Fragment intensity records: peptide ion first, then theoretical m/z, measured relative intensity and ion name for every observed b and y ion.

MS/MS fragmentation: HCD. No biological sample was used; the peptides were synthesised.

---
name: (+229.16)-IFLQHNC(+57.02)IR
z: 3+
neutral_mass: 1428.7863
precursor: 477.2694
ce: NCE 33
Mz: [175.119,288.203,343.254,350.171,414.201,434.766,448.234,470.743,490.323,491.787,544.277,562.277,571.803,603.407,628.345,699.336,731.465,827.394,940.478,1087.547]
abundance: [18,8,32,49,2,12,30,2,100,12,6,99,6,73,2,65,52,10,2,2]
ann: ["y1","y2","b1","y5++","y6++","b5++","y3","y7++","b2","b6++","y8++","y4","b7++","b3","b8++","y5","b4","y6","y7","y8"]

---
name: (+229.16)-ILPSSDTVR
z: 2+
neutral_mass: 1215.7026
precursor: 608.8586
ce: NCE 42
Mz: [175.119,274.187,343.254,375.235,381.193,456.338,490.262,553.391,577.294,640.423,664.326,727.455,761.379,842.482,874.463,943.530]
abundance: [82,12,100,79,3,76,4,2,5,9,5,4,39,27,22,5]
ann: ["y1","y2","b1","y3","y7++","b2","y4","b3","y5","b4","y6","b5","y7","b6","y8","b7"]

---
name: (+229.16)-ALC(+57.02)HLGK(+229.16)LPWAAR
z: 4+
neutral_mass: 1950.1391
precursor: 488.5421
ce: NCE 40
Mz: [175.119,246.156,300.666,301.207,317.193,356.194,412.736,413.586,414.291,441.247,451.281,459.949,503.272,535.837,564.348,569.337,574.322,600.325,619.876,620.890,676.418,689.419,711.381,713.409,824.465]
abundance: [49,4,4,42,9,24,4,10,62,7,6,1,11,4,67,2,100,43,3,40,2,6,16,10,2]
ann: ["y1","y2","y5++","b1","y3","b4++","b5++","b7+++","b2","b6++","b8+++","y10+++","y4","y7++","y8++","b11+++","b3","y5","b7++","y9++","b8++","y10++","b4","y6","b5"]

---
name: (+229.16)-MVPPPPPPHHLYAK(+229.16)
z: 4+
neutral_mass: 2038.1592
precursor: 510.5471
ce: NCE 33
Mz: [361.211,376.276,430.250,430.763,447.313,460.279,462.601,494.952,499.293,547.819,557.332,596.345,610.376,644.872,693.398,723.460,741.925,860.519,1094.631,1191.684]
abundance: [8,3,2,4,3,100,2,2,7,8,4,49,8,52,25,6,2,4,2,1]
ann: ["b1","y1","y9+++","y5++","y2","b2","y10+++","y11+++","y6++","y7++","b3","y8++","y3","y9++","y10++","y4","y11++","y5","y7","y8"]

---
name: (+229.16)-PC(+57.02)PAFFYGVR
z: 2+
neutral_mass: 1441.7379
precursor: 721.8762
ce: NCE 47
Mz: [175.119,274.187,327.223,331.209,487.254,494.272,584.306,641.341,655.344,788.409,802.412,859.446,949.480,956.499,1116.530,1169.565]
abundance: [100,7,4,17,57,10,6,6,46,3,25,2,6,8,2,2]
ann: ["y1","y2","b1","y3","b2","y4","b3","y5","b4","y6","b5","y7","b6","y8","y9","b8"]

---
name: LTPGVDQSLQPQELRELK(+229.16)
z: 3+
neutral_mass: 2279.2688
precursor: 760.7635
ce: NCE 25
Mz: [215.139,621.374,685.404,741.946,785.462,849.491,907.004,956.539,985.049,1033.576]
abundance: [30,70,30,20,40,50,80,20,20,100]
ann: ["b2","y8++","y9++","y10++","y11++","y12++","y13++","y14++","y15++","y16++"]

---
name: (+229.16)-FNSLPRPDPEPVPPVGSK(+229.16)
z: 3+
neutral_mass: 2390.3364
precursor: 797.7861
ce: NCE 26
Mz: [376.276,407.255,578.314,578.819,691.867,789.927,813.503,1008.541,1009.624,1235.720,1578.848]
abundance: [3,21,5,100,8,11,16,3,5,26,3]
ann: ["y1","y6++","b3","b8++","b10++","b12++","y6","b17++","y8","y10","b12"]

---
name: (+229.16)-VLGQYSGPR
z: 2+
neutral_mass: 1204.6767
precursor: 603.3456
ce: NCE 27
Mz: [175.119,272.172,329.193,329.239,416.225,442.323,499.344,627.403,707.347,764.369,790.466,877.453,934.520,1031.572]
abundance: [11,4,6,70,3,31,7,24,4,40,24,100,32,4]
ann: ["y1","y2","y3","b1","y4","b2","b3","b4","y6","y7","b5","y8","b7","b8"]

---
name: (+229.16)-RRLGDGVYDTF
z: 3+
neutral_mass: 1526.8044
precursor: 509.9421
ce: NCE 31
Mz: [166.086,267.134,414.256,442.767,492.301,573.833,631.346,681.870]
abundance: [25,7,22,6,17,15,100,9]
ann: ["y1","y2","b5++","b6++","b7++","b8++","b9++","b10++"]

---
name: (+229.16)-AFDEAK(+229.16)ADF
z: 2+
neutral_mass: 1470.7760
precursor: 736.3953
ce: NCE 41
Mz: [166.086,301.207,448.276,560.824,563.303,596.342,653.856,692.345,709.408,763.382,909.488,1024.515,1171.583]
abundance: [1,42,17,14,100,5,18,53,15,31,18,13,8]
ann: ["y1","b1","b2","b6++","b3","b7++","b8++","b4","y4","b5","y6","y7","y8"]

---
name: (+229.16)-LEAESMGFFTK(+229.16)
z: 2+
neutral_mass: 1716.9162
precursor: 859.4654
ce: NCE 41
Mz: [343.254,376.276,472.297,477.323,543.334,624.392,672.377,759.409,771.460,828.482,890.449,947.471,959.522,1046.554,1094.539,1175.597,1241.607,1246.634,1342.655,1375.677]
abundance: [65,61,100,52,39,41,75,60,16,34,23,50,13,19,23,7,8,10,3,8]
ann: ["b1","y1","b2","y2","b3","y3","b4","b5","y4","y5","b6","b7","y6","y7","b8","y8","b9","y9","b10","y10"]